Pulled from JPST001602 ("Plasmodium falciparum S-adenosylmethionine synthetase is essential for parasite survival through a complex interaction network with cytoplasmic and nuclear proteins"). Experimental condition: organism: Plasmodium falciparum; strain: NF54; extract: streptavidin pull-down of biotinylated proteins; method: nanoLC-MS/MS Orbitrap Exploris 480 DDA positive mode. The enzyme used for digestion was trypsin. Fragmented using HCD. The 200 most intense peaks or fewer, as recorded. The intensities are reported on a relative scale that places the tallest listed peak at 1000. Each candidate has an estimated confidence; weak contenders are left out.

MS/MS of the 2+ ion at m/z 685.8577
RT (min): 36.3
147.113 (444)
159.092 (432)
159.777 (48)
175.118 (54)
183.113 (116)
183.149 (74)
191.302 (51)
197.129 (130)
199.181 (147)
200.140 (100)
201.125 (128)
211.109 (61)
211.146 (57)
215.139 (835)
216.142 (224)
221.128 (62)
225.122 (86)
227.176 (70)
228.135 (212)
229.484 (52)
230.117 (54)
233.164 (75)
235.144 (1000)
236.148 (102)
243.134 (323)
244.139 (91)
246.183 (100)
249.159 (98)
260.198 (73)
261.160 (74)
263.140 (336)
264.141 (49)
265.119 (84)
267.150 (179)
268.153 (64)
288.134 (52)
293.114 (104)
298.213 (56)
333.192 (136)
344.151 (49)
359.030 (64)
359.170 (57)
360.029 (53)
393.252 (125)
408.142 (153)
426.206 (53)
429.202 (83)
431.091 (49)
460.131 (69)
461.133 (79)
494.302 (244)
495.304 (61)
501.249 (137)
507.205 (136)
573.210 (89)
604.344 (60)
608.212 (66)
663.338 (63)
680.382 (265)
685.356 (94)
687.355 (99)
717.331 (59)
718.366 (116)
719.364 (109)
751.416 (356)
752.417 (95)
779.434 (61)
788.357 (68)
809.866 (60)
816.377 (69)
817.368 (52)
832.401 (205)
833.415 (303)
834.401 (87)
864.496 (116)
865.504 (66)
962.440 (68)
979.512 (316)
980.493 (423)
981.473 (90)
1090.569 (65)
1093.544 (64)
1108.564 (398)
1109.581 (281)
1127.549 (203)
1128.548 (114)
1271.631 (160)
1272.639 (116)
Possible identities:
  VYEDIAWTFVK: 0.99
Chemical formula: C67H95N13O18; Precursor error: +6.6 ppm; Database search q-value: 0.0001; Measured neutral mass: 1369.701 Da; Order taken from the database: none
Annotation: 147.113 is y1 | 159.092 is immonium W | 235.144 is a2 | 236.148 is a2 isotope | 246.183 is y2 | 263.140 is b2 | 264.141 is b2 isotope | 265.119 is internal YE-CO | 288.134 is internal WT | 293.114 is internal YE | 359.170 is internal AWT | 393.252 is y3 | 408.142 is internal YED | 429.202 is internal EDIA | 494.302 is y4 | 495.304 is y4 isotope | 507.205 is b4 | 663.338 is y5-NH3 | 680.382 is y5 | 751.416 is y6 | 752.417 is y6 isotope | 864.496 is y7 | 865.504 is y7 isotope | 979.512 is y8 | 1090.569 is y9-H2O | 1108.564 is y9 | 1271.631 is y10 | 1272.639 is y10 isotope